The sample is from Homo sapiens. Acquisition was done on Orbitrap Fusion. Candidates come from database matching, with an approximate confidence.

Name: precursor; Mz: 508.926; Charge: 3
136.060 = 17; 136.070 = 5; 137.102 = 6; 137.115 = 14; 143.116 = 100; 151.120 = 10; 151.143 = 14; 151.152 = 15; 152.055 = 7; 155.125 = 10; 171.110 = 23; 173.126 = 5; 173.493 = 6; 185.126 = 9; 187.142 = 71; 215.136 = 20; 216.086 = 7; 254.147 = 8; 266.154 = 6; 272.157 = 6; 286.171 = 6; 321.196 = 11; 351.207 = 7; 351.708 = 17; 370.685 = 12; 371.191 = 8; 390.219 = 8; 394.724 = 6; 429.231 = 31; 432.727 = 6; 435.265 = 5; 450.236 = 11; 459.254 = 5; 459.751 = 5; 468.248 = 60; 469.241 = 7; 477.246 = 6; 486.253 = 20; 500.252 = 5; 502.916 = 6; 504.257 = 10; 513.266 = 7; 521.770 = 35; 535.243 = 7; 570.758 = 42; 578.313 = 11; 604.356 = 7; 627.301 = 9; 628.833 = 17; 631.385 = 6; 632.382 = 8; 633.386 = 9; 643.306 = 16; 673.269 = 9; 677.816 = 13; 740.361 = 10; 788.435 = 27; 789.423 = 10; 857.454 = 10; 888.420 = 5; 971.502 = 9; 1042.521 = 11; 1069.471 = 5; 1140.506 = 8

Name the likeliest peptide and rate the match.
AVTIANS(ph)PSK(+8)PSEK(+8) (firm)

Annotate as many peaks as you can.
y1-H2O at 137.115, a2 at 143.116, y1 at 155.125, b2 at 171.110, int. IA at 185.126, int. TI-CO at 187.142, int. TI at 215.136, b3-H2O at 254.147, y2-H2O at 266.154, b3 at 272.157, int. TIA at 286.171, int. PSK(+8) at 321.196, y3 at 371.191, y7²⁺ at 394.724, y8-H3PO4²⁺ at 429.231, y4-H2O at 450.236, y4 at 468.248, y9-H3PO4²⁺ at 486.253, precursor-H2O³⁺ at 502.916, y10-H3PO4²⁺ at 521.770, y9²⁺ at 535.243, y10²⁺ at 570.758, y11-H3PO4²⁺ at 578.313, y5 at 604.356, y11²⁺ at 627.301, y12-H3PO4²⁺ at 628.833, y12²⁺ at 677.816, y7 at 788.435, y8-H3PO4 at 857.454, y9-H3PO4 at 971.502, y10-H3PO4 at 1042.521, y9 at 1069.471, y10 at 1140.506

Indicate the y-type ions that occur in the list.
y1, y3, y4, y5, y7, y9, y10, y11 and y12.